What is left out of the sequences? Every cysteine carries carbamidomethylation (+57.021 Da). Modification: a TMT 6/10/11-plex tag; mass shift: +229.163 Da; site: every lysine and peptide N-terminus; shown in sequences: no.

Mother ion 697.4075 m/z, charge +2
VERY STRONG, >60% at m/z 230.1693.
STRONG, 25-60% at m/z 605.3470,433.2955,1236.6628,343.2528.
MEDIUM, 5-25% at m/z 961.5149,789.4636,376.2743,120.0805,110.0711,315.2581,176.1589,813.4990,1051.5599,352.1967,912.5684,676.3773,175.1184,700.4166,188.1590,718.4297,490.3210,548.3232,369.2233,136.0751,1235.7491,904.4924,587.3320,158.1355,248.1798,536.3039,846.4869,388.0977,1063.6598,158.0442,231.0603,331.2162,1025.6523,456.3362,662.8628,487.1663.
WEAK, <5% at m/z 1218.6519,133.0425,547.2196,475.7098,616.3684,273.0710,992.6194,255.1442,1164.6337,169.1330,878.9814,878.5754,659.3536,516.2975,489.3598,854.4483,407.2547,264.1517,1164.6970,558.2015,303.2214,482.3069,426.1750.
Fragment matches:
  376.2743 y1 +K
  433.2955 y2 +G
  548.3232 y3 +D
  676.3773 y4 +Q
  789.4636 y5 +I
  904.4924 y6 +D
  1051.5599 y7 +F
  343.2528 b1 +L
  490.3210 b2 +F
  605.3470 b3 +D
  718.4297 b4 +I
  846.4869 b5 +Q
  961.5149 b6 +D
  659.3536 y4-NH3
  587.3320 b3-H2O
  700.4166 b4-H2O
  315.2581 a1
  120.0805 Imm-F
  230.1693 cleaved tag
Call: LFDIQDGK - confident
Chemical formula: C58[13C]8H106N12[15N]2O18; Theoretical neutral mass: 1392.8019 Da; Error: -1.0 ppm; Intensity explained: 57%; Cleavages seen: 7 of 7; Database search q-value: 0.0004; Organism: Nematostella vectensis; Order not shown by the fragments: none

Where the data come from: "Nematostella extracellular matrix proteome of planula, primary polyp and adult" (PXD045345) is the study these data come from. In terms of species, the sample is from Nematostella vectensis. The sample: material: decellularized mesoglea (extracellular matrix). Proteolytic enzyme: trypsin. Tandem mass spectra were obtained on Q Exactive.